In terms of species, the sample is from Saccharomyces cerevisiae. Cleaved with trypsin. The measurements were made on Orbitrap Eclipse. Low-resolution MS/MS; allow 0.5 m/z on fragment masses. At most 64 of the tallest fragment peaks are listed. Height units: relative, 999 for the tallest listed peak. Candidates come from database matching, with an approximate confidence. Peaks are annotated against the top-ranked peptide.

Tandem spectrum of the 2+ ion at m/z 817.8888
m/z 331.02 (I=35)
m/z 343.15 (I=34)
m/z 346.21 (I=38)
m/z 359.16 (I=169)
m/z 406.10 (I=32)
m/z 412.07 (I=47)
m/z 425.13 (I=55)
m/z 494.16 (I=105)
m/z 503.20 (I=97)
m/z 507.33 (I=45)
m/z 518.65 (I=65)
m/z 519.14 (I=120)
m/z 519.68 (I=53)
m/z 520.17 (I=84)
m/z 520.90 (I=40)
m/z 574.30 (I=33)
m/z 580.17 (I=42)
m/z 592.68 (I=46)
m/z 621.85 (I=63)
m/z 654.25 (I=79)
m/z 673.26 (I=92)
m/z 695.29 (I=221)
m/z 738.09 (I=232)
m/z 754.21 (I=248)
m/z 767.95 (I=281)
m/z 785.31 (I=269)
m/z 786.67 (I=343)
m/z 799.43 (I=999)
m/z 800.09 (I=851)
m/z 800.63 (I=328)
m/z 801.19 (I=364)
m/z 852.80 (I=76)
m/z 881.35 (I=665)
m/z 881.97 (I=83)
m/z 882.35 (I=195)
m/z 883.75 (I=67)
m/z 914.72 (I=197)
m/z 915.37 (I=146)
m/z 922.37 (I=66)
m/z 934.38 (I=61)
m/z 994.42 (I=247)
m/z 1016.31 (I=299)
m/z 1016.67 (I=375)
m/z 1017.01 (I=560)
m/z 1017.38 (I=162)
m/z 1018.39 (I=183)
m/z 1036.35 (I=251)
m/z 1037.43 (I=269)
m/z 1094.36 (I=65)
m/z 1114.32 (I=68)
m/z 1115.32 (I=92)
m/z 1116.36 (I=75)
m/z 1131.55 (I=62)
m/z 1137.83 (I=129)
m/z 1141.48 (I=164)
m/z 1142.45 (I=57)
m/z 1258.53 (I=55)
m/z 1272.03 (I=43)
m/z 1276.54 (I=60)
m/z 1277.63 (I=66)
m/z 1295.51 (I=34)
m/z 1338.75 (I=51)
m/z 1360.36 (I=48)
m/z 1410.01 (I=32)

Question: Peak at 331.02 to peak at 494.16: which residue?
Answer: The spacing comes out at 163.14. That corresponds to tyrosine (Y), residue mass 163.06.

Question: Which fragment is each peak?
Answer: y8 at 881.35, b9-H2O at 1037.43, b6 at 754.21, y9 at 994.42, y6 at 695.29, y10 at 1141.48, b4 at 494.16, a10 at 1114.32, b8-H2O at 922.37, b10 at 1142.45, y5 at 580.17, y3 at 346.21, b3 at 331.02

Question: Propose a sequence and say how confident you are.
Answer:
* SENYFISVDSFAQK: very high, 99%